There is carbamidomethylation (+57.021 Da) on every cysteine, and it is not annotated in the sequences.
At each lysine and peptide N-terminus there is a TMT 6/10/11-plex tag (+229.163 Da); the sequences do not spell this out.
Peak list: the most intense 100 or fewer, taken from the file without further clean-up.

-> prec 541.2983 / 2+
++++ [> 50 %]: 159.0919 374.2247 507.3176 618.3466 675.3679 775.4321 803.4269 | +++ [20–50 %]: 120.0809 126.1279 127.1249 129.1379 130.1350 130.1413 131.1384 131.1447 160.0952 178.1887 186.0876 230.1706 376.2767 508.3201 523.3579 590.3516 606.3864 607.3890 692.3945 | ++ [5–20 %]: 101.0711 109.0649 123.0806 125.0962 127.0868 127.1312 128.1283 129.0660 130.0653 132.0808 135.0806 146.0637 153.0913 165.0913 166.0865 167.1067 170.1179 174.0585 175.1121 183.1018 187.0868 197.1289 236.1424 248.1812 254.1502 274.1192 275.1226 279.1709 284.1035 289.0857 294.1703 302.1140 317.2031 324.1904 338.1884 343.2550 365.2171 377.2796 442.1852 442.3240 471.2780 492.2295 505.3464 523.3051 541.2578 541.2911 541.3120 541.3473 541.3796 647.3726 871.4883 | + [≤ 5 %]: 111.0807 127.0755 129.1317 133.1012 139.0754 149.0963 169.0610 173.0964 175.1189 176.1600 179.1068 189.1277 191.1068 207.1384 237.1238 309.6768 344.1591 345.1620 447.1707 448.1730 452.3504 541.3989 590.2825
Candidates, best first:
1) SGPFGQIF (confidence 0.60)
2) SGPFGQLF (confidence 0.35)
I/L variants: identical fragment masses.
Measured neutral mass: 1080.582 Da
Labelled peaks (top candidate):
* 101.0711 = Q immonium
* 120.0809 = F immonium
* 126.1279 = reporter ion
* 127.1249 = reporter ion
* 127.1312 = reporter ion
* 128.1283 = reporter ion
* 129.1317 = reporter ion
* 129.1379 = reporter ion
* 130.1350 = reporter ion
* 130.1413 = reporter ion
* 131.1384 = reporter ion
* 131.1447 = reporter ion
* 166.0865 = y1
* 230.1706 = tag ion
* 279.1709 = y2
* 317.2031 = b1
* 374.2247 = b2
* 471.2780 = b3
* 590.3516 = a4
* 618.3466 = b4
* 647.3726 = a5
* 675.3679 = b5
* 775.4321 = a6
* 803.4269 = b6

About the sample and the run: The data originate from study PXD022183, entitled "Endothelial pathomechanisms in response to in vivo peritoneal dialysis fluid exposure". Sample organism: Homo sapiens. Cleaved with trypsin. MS2 spectra: HCD, acquired on Q Exactive.